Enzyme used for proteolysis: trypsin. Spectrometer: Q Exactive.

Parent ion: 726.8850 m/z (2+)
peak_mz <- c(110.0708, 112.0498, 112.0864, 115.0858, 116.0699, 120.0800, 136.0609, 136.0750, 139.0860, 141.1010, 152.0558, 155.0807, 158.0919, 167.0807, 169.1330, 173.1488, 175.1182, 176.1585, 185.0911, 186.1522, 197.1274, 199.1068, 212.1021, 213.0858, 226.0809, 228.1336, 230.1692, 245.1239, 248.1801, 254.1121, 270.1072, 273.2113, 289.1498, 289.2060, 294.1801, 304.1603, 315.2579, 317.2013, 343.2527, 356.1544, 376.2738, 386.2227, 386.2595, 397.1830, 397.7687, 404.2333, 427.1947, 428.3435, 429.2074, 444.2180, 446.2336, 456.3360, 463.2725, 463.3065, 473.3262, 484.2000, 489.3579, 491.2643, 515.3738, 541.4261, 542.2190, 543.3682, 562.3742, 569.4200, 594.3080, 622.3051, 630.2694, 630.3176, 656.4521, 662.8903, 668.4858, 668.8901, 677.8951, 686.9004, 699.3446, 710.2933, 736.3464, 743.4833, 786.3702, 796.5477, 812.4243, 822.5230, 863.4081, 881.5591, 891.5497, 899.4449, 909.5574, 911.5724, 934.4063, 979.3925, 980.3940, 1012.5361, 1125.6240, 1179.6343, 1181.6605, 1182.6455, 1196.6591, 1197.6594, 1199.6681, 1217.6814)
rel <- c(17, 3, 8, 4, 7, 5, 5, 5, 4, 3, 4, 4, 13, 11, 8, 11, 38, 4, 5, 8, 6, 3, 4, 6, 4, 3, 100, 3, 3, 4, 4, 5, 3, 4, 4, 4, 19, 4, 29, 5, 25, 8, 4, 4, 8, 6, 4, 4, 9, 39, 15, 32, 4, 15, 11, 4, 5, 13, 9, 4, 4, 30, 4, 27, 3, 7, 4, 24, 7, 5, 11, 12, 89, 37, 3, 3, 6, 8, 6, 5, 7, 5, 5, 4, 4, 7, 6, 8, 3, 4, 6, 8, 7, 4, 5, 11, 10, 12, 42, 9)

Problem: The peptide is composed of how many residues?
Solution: Peptide length = 10 residues.

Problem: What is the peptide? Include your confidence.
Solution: {"(tmt)-LLIVQDAS(ph)ER": "firm, 99%"}

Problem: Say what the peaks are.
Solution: 230.17 (intact tag) | 677.90 (parent-H3PO4++) | 444.22 (y4-H3PO4+) | 175.12 (y1+) | 456.34 (b2+) | 343.25 (b1+) | 569.42 (b3+) | 315.26 (a1+) | 158.09 (y1-NH3+) | 668.49 (b4+) | 911.57 (b6+) | 1012.54 (y9-H3PO4+) | 112.09 (imm R-NH3) | 786.37 (y7-H3PO4+) | 796.55 (b5+) | 304.16 (y2+) | 428.34 (a2+) | 541.43 (a3+)

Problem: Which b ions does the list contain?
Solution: b1, b2, b3, b4, b5 and b6.

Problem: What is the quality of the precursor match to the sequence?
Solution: The calculated value is m/z 726.8867, and the resulting error is -2.3 ppm.

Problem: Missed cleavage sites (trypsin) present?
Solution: Count: 0.